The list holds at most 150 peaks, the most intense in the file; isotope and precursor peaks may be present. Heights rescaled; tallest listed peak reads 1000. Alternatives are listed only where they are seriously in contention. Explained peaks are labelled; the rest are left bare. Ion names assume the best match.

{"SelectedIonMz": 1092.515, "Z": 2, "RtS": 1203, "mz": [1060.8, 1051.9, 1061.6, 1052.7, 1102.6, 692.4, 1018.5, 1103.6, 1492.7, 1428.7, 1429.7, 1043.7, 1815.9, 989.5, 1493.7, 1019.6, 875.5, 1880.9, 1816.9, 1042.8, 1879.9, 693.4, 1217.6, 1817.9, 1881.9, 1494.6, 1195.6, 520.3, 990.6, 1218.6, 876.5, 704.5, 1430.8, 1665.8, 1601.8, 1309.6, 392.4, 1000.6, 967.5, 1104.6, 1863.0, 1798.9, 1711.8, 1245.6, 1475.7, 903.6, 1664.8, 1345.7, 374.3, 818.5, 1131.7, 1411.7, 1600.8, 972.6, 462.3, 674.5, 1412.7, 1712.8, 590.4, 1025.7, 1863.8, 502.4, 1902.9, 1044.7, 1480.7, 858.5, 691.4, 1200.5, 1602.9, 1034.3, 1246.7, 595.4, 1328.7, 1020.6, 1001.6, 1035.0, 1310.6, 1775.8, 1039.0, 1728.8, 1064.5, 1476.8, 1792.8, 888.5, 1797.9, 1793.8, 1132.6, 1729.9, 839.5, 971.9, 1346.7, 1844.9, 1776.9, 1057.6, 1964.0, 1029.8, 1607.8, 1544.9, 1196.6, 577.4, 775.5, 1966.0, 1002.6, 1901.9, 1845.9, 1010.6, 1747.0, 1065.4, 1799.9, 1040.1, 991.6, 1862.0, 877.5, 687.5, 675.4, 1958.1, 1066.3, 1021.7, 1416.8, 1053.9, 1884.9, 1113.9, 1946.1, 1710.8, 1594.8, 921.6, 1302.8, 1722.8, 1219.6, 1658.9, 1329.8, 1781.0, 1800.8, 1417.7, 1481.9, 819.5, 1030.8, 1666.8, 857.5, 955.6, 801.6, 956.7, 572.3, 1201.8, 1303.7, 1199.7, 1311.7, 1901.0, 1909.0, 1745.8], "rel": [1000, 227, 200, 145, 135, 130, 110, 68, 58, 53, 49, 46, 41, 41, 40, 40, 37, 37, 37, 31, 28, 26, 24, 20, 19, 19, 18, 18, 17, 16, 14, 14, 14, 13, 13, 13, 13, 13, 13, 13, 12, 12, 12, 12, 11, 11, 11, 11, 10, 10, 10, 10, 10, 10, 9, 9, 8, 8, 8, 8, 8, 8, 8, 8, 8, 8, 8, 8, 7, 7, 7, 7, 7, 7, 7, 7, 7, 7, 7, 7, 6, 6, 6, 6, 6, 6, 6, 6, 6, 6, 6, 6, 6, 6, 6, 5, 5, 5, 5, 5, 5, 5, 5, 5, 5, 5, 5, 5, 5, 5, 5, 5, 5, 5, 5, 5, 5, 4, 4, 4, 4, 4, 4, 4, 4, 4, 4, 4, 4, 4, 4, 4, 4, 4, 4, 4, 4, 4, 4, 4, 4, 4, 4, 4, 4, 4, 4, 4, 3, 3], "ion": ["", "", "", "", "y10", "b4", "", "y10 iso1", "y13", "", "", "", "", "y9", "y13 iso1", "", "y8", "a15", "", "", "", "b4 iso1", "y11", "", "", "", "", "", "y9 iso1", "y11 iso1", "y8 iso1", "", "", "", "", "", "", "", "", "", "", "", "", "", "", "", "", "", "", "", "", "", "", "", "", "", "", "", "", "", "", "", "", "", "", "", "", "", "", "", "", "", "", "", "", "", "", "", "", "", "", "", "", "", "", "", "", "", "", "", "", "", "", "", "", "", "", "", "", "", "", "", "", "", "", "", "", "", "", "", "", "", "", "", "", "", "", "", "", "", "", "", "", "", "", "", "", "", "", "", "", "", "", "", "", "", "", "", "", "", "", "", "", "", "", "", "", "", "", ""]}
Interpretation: (itraq8)-SQGDM(ox)QDLNGNNQSVTR (confidence 0.90)
Elemental formula: C78[13C]7H142N29[15N]O35S | Monoisotopic mass: 2183.0180 Da | Matched intensity: 18% | Cleavages seen: 5 of 16 | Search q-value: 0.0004 | Source protein: Signal transducer and activator of transcription 3 (Stat3, P52631) | Observed mass: 2183.015 Da

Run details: The sample analysed here came from Rattus rattus. Sample conditions: material: INS-1E insulinoma cells; strain: INS-1E. Protease for the digest: trypsin. The fragmentation method was CID, and the measurements were made on LTQ Orbitrap Velos. Fragment masses are of low resolution, good to about 0.5 m/z.